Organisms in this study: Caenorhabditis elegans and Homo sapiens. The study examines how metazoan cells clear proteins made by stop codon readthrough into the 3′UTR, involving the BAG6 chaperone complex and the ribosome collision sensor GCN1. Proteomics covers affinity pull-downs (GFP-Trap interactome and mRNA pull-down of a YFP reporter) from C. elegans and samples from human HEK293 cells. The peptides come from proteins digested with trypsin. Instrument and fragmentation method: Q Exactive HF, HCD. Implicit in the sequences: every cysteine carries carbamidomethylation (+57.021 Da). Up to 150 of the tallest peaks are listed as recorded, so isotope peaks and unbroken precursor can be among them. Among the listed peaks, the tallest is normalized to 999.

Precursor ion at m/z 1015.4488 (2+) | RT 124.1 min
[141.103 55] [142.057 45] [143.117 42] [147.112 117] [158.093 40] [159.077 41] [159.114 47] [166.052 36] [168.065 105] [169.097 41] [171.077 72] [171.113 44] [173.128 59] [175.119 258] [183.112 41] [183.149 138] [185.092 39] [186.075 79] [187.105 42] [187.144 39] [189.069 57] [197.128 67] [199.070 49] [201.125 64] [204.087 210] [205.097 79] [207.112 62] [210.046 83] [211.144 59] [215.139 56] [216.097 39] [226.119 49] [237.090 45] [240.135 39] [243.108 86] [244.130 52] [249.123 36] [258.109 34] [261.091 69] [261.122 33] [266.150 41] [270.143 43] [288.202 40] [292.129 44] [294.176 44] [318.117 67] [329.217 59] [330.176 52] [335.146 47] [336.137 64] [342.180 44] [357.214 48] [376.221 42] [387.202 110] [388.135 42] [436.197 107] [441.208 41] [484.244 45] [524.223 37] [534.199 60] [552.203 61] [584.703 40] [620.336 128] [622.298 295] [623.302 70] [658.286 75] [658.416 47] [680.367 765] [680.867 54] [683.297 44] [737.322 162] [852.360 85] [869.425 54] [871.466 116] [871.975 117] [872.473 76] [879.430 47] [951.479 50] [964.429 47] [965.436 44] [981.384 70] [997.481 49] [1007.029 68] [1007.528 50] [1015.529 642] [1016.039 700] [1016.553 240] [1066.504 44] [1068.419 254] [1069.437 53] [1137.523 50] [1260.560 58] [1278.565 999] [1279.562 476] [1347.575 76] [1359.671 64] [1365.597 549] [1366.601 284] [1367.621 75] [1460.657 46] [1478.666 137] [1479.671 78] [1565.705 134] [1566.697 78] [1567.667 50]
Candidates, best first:
#1 FGMESLSPISEDDSVTCR, secure
Formula: C83H132N22O33S2
Calculated mass: 2028.8769 Da
Precursor error: +3.0 ppm
Explained intensity: 47%
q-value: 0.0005
Protein's organism: Caenorhabditis elegans
Labelled peaks:
158.093,y1-NH3
159.114,SV-CO internal
169.097,SV-H2O internal
173.128,SL-CO internal
175.119,y1
183.112,SL-H2O internal
183.149,PI-CO internal
185.092,SP internal
187.105,SV internal
189.069,GM internal
201.125,SL internal
205.097,b2
211.144,PI internal
261.091,ME internal
318.117,y2-NH3
335.146,y2
336.137,b3
436.197,y3
534.199,b5-H2O
552.203,b5
622.298,y5
623.302,y5 M+1
683.297,y12++
737.322,y6
852.360,y7
981.384,y8
1068.419,y9
1260.560,y11-H2O
1278.565,y11
1279.562,y11 M+1
1347.575,y12-H2O
1365.597,y12
1366.601,y12 M+1
1460.657,y13-H2O
1478.666,y13
1479.671,y13 M+1
1565.705,y14
1566.697,y14 M+1